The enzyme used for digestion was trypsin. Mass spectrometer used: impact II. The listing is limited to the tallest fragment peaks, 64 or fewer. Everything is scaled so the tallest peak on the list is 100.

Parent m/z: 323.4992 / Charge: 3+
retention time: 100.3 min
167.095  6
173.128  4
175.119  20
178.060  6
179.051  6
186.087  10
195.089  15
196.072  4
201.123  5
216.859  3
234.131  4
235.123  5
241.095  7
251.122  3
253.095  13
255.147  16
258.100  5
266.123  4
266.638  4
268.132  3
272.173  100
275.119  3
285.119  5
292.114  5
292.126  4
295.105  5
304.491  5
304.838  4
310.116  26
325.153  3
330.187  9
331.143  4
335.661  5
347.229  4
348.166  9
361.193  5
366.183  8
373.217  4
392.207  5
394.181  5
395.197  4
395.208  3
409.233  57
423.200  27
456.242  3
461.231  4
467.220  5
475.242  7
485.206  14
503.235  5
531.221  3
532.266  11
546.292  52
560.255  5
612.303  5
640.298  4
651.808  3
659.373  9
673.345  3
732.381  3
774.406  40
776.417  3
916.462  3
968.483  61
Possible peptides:
* GHDIHHPR, probability 99%
Mods: none; Chemical formula: C41H61N17O11; Calculated mass: 967.4736 Da; Precursor mass error: +2.2 ppm; Matched intensity: 70%; Backbone bonds with an ion: 7 of 7
Peak labels: {"167.095": "a2", "175.119": "y1", "195.089": "b2", "253.095": "HD internal", "255.147": "y2-17", "272.173": "y2", "304.491": "y7^3+", "310.116": "b3", "330.187": "y5^2+", "392.207": "y3-17", "395.208": "a4", "409.233": "y3", "423.200": "b4", "456.242": "y7^2+", "503.235": "HDIH internal", "532.266": "a5", "546.292": "y4", "560.255": "b5", "659.373": "y5", "774.406": "y6", "968.483": "parent"}